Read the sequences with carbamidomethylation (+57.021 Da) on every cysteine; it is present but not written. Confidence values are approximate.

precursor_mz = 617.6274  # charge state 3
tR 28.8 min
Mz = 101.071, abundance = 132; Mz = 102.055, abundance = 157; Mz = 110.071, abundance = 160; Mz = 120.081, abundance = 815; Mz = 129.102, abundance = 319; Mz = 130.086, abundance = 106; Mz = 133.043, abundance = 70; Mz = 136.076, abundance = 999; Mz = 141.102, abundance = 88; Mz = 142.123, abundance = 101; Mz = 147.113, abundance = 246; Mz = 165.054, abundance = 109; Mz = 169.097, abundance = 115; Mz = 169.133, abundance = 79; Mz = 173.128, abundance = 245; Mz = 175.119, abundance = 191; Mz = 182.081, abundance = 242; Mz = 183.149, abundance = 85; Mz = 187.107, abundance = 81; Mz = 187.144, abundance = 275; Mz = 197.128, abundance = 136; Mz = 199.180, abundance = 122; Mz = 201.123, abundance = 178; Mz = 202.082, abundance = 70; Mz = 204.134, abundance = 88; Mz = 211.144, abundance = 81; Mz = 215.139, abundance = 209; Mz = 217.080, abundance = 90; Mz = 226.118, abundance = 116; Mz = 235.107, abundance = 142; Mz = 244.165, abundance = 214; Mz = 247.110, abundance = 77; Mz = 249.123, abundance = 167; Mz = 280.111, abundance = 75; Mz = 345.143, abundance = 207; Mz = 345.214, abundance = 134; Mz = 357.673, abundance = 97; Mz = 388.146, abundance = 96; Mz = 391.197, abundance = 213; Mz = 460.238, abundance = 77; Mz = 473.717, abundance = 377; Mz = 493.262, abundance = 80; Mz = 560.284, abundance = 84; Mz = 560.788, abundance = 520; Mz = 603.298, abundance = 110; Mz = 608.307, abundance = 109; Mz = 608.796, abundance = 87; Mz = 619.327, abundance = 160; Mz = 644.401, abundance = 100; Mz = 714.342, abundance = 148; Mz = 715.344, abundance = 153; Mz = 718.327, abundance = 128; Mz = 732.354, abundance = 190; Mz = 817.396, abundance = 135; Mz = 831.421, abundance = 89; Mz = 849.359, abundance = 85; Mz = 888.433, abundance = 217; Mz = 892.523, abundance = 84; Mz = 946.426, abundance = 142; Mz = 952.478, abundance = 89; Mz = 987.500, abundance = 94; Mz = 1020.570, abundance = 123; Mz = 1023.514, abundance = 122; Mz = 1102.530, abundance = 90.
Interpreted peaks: 101.07 -> imm Q, 110.07 -> imm H, 120.08 -> imm F, 136.08 -> imm Y, 175.12 -> y1, 187.14 -> a2, 197.13 -> b2-H2O, 215.14 -> b2, 388.15 -> int. SNAD, 603.30 -> y4, 718.33 -> y5, 817.40 -> y6, 888.43 -> y7, 987.50 -> y8, 1102.53 -> y9
Proposed peptide: ITDFSNADVAVDQYHR 0.99
PTMs: none
Chemical formula: C80H119N23O28
Theoretical neutral mass: 1849.8595 Da
Explained intensity: 35%
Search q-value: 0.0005
Measured neutral mass: 1849.860 Da
Residues whose order the peaks leave open: I1-T2, D3-A7, Q13-H15

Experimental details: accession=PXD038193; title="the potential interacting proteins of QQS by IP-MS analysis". Sample from Arabidopsis thaliana. Sample conditions: material: anthers; time: flower stage 12-15; genotype: wild type; extract: anti-FLAG immunoprecipitation. Digest: trypsin. The spectra come from LTQ, and fragmentation was by HCD.